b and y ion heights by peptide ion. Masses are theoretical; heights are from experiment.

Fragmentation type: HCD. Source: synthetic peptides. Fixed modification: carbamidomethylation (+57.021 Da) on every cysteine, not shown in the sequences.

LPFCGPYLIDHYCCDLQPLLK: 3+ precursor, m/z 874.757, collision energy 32
470.3337;1.00 y4
211.1441;0.60 b2
260.1969;0.36 y2
1053.0133;0.35 y17 2+
1133.0287;0.35 y18 2+
147.1128;0.33 y1
956.3968;0.32 b15 2+
1206.5629;0.22 y19 2+
1024.5027;0.21 y16 2+
1146.5646;0.19 y9
1176.5758;0.15 b10
835.3807;0.14 b7
1446.6868;0.14 y11
948.4648;0.14 b8
711.4763;0.13 y6
1076.9681;0.13 b17 2+
1309.6279;0.12 y10
1561.7137;0.11 y12
518.2432;0.11 b4
358.2125;0.10 b3
723.8470;0.09 y11 2+
986.5339;0.08 y8
837.9025;0.08 y13 2+
1125.4945;0.07 b18 2+
1012.9388;0.07 b16 2+
781.3605;0.06 y12 2+
898.8833;0.06 b14 2+
1255.0892;0.06 y20 2+
818.8680;0.05 b13 2+
373.2809;0.05 y3
598.3923;0.05 y5
657.3210;0.05 b11 2+
1061.5488;0.04 b9
894.4446;0.04 y14 2+
826.5033;0.04 y7
1636.7286;0.04 b13
575.2646;0.03 b5
1674.7979;0.03 y13

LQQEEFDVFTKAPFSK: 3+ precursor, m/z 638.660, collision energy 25
772.8852;1.00 y13 2+
836.9145;0.85 y14 2+
708.3639;0.44 y12 2+
242.1499;0.41 b2
643.8426;0.25 y11 2+
370.2085;0.14 b3
512.7949;0.14 y9 2+
147.1128;0.12 y1
478.2660;0.11 y4
549.3031;0.10 y5
925.5142;0.07 y8
499.2511;0.06 b4
778.4457;0.06 y7
463.2607;0.05 y8 2+

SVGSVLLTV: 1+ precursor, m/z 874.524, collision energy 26
543.3137;1.00 b6
656.3978;0.72 b7
430.2296;0.51 b5
757.4454;0.45 b8
445.3021;0.23 y4
219.1339;0.23 y2
331.1612;0.18 b4
244.1292;0.12 b3
688.4240;0.08 y7
187.1077;0.05 b2
332.2180;0.05 y3
544.3705;0.05 y5
631.4025;0.01 y6

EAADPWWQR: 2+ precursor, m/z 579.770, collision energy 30
772.3889;1.00 y5
386.6981;0.43 y5 2+
489.2568;0.22 y3
675.3362;0.14 y4
887.4158;0.12 y6
958.4530;0.11 y7
303.1775;0.11 y2
201.0870;0.10 b2
175.1190;0.07 y1
444.2116;0.04 y6 2+
272.1241;0.02 b3
387.1510;0.02 b4
338.1717;0.01 y4 2+
1029.4901;0.01 y8
670.2831;0.01 b6